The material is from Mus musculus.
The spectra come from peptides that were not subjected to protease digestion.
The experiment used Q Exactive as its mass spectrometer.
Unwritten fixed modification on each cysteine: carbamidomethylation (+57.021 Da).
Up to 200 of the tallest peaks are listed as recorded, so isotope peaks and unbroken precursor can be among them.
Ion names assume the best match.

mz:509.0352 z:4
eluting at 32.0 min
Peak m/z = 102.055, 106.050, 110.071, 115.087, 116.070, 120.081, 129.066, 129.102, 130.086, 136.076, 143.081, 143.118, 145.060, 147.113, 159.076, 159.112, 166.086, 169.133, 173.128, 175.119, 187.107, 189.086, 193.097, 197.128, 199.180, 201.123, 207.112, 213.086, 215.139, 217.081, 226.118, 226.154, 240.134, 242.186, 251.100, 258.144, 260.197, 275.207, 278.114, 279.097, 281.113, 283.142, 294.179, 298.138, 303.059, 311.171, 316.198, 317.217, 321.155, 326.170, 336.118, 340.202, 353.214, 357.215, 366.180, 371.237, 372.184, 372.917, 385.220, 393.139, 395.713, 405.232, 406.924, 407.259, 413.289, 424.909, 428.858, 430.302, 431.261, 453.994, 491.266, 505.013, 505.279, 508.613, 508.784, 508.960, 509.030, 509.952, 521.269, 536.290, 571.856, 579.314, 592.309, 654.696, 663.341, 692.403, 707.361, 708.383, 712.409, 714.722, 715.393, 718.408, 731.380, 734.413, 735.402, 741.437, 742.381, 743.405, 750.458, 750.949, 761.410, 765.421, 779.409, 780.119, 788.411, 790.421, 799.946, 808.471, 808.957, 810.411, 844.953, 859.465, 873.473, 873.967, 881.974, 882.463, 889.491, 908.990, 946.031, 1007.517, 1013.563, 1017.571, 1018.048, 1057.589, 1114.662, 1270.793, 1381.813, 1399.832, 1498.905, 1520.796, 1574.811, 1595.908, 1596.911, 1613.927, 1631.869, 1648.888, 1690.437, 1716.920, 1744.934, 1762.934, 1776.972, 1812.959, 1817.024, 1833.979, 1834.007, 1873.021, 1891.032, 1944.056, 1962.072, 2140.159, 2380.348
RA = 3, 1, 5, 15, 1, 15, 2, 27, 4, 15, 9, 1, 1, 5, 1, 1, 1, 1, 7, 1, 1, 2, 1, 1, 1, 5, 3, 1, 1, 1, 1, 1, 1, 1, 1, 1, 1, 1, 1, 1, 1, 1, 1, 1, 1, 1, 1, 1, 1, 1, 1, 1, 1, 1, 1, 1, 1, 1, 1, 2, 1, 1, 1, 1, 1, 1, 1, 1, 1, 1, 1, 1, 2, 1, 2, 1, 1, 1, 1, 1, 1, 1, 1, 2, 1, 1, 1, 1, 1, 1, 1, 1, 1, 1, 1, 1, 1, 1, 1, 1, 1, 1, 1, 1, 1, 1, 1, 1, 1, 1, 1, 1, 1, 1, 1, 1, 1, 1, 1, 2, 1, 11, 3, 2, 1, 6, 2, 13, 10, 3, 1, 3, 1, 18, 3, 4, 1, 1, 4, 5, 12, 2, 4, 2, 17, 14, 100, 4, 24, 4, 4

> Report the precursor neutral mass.
2032.112 Da, calculated as (m/z − 1.00728) × 4.

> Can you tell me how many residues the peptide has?
19 residues.

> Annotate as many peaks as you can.
imm E 102.055
a2 115.087
int(AG) 129.066
y1-H2O 129.102
y1-NH3 130.086
imm Y 136.076
b2 143.081
y1 147.113
y3++ 159.112
int(EK-H2O) 240.134
y2-H2O 242.186
int(YD-CO) 251.100
int(EK) 258.144
y2 260.197
int(GGY) 278.114
int(YD) 279.097
y3 317.217
int(GYD) 336.118
int(VEK) 357.215
int(EKN) 372.184
int(GGYD) 393.139
y4 430.302
p++++ 509.030
y10++ 571.856
y18+++ 654.696
y13-NH3++ 741.437
y16-NH3++ 908.990
y11 1270.793
y12-H2O 1381.813
y12 1399.832
y13 1498.905
y14-H2O 1595.908
y14-H2O isotope 1596.911
y14 1613.927
y16 1834.007
y17-H2O 1873.021
y17 1891.032
y18-H2O 1944.056
y18 1962.072

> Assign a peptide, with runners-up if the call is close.
* AAGGYDVEKNNSRIKLGLK (0.99)

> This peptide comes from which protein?
Histone H1.5 (H1-5, P43276), residues 67 to 85; it is shared, with other genes numbering 1.

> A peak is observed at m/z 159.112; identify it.
m/z 159.112 corresponds to y3++, i.e. the last 3 residues (GLK), charge 2+.

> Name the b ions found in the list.
b2.